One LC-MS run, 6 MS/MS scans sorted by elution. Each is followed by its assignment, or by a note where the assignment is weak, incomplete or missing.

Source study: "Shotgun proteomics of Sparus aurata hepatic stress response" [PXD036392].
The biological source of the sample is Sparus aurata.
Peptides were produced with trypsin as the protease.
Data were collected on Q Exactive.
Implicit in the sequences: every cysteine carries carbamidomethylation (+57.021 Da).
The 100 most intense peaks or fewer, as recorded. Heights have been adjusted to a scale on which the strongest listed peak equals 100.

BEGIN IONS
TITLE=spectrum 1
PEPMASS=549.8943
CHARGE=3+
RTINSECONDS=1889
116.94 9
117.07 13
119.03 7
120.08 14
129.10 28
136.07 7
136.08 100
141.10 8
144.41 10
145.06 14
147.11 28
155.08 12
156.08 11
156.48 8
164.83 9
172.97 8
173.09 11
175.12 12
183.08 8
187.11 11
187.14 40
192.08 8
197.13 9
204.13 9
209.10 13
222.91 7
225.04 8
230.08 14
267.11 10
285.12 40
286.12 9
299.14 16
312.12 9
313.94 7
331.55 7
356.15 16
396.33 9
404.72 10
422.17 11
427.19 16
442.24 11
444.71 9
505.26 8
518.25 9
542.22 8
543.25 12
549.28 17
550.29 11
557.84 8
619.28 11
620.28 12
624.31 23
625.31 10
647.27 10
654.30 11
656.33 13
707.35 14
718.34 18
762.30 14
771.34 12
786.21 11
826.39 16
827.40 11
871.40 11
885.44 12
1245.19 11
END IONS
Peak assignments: 285.12 is y2 | 356.15 is y3 | 427.19 is y4 | 647.27 is y6 | 762.30 is y7 | 145.06 is b2 | 267.11 is y2-H2O | 117.07 is a2 | 136.08 is immonium Y | 286.12 is y2+i
Matches:
1. SGSYRDGYDGYAAHE	strong
Molecular formula: C70H94N20O27; Intensity explained: 26%; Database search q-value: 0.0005; Residues whose order the peaks leave open: S1-G2, S3-Y8, G10-Y11, H14-E15

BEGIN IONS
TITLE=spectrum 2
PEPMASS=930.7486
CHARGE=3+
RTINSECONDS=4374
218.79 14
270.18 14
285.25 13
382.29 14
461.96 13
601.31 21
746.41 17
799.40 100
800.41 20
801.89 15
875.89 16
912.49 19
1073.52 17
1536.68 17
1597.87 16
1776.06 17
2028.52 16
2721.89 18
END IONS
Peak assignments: 601.31 is y5 | 799.40 is y7 | 912.49 is y8 | 800.41 is y7+i
Matches:
1. AGINLCSNNNGDCSQLCLPTSHTTR	weak

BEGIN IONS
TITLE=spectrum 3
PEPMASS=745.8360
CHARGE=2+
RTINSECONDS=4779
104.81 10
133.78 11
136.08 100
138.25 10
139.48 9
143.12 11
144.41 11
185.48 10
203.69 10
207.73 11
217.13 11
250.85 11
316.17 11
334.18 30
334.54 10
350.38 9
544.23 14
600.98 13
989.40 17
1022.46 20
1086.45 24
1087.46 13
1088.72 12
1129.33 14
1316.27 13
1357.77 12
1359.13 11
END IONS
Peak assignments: 989.40 is y8 | 1086.45 is y9 | 334.18 is b3 | 1022.46 is y9-CH4SO | 316.17 is b3-H2O | 143.12 is a2 | 136.08 is immonium Y | 1087.46 is y9+i
Matches:
1. GLYAPFDCTATM(+15.99)K	strong
Molecular formula: C65H99N15O21S2; Intensity explained: 52%; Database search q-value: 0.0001; Residues whose order the peaks leave open: G1-Y3, F6-K13

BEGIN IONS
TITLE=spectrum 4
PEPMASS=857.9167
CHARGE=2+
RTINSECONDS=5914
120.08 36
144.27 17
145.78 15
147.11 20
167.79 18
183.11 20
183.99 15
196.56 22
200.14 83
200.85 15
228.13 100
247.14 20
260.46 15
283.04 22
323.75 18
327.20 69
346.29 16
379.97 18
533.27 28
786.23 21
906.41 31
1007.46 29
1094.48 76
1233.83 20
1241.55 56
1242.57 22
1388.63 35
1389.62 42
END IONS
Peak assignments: 533.27 is y5 | 906.41 is y8 | 1007.46 is y9 | 1094.48 is y10 | 1241.55 is y11 | 1388.63 is y12 | 228.13 is b2 | 327.20 is b3 | 200.14 is a2 | 247.14 is int VF | 120.08 is immonium F | 1242.57 is y11+i | 1389.62 is y12+i
Matches:
1. NIVFFSTNCVEGTAR	very strong
Molecular formula: C74H115N21O24S; Intensity explained: 70%; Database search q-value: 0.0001; Residues whose order the peaks leave open: N1-I2, N8-V10, E11-R15

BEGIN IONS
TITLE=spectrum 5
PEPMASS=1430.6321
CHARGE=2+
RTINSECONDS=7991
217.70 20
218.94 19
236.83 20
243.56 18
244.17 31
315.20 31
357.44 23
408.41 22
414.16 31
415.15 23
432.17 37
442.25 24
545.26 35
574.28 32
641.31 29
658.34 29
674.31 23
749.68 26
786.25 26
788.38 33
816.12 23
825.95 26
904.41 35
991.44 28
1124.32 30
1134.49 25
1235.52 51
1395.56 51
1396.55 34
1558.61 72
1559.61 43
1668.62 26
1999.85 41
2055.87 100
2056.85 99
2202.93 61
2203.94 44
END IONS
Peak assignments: 244.17 is y2 | 315.20 is y3 | 574.28 is y6 | 904.41 is y9 | 991.44 is y10 | 1235.52 is y12 | 1395.56 is y13 | 1558.61 is y14 | 2055.87 is y19 | 2202.93 is y20 | 432.17 is b4 | 545.26 is b5 | 658.34 is b6 | 414.16 is b4-H2O | 415.15 is b4-NH3 | 641.31 is b6-NH3 | 788.38 is b7-NH3 | 1396.55 is y13+i | 1559.61 is y14+i | 2203.94 is y20+i
Matches:
1. SNTEILFGPTEIYCDESGSWSGDAPK	strong
Molecular formula: C124H182N30O46S; Intensity explained: 63%; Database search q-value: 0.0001; Residues whose order the peaks leave open: S1-E4, G8-I12, D15-E16, G18-W20, S21-D23, P25-K26

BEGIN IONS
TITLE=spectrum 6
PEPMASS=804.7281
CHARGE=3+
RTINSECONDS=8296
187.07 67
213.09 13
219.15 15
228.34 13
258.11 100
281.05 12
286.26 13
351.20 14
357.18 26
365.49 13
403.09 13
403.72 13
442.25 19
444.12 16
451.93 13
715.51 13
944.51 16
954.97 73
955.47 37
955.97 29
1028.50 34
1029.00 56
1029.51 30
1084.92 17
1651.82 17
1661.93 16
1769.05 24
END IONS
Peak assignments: 351.20 is y3 | 954.97 is y16^2 | 1028.50 is y17^2 | 187.07 is b2 | 258.11 is b3 | 357.18 is b4 | 955.47 is y16^2+i | 955.97 is y16^2+2i | 1029.00 is y17^2+i | 1029.51 is y17^2+2i
Matches:
1. DAAVFPIQVEFTREAEEEGFK	strong
Molecular formula: C109H162N26O36; Intensity explained: 65%; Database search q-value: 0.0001; Residues whose order the peaks leave open: D1-A2, P6-E18, G19-K21